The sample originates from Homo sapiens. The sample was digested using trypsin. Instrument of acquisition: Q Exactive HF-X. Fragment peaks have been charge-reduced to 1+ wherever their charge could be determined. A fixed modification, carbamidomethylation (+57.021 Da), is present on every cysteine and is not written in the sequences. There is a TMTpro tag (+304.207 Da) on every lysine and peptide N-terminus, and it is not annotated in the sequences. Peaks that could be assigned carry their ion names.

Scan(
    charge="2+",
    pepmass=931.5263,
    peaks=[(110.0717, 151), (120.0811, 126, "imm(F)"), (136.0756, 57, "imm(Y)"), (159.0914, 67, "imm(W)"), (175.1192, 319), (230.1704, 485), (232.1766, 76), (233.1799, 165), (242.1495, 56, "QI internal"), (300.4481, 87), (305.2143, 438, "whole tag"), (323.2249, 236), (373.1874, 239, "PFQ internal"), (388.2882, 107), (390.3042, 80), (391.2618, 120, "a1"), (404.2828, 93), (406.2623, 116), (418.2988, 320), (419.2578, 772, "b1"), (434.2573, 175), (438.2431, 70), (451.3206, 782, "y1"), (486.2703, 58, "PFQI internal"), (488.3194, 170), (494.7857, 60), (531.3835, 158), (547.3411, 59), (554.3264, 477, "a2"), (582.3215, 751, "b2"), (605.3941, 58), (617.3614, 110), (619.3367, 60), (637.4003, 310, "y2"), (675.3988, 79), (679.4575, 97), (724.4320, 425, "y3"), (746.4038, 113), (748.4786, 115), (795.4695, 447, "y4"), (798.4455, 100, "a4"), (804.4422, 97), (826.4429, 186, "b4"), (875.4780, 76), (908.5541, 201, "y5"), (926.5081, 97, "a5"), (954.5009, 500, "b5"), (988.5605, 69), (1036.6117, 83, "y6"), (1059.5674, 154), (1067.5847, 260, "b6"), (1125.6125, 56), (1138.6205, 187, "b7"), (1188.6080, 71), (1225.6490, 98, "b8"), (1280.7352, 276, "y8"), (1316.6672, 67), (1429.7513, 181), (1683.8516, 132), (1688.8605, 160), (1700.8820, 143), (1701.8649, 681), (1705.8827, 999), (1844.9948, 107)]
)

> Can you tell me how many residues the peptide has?
Residue count: 10.

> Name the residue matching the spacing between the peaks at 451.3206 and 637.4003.
The interval measures 186.0797 and matches tryptophan (W), residue mass 186.0793.

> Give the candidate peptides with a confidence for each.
{"NYPFQIASWK": "99%"}

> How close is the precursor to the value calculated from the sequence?
The error is -0.2 ppm, given a calculated m/z of 931.5265.

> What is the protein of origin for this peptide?
4-trimethylaminobutyraldehyde dehydrogenase (ALDH9A1, P49189), residues 157 to 166.

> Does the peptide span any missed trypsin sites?
The peptide contains none.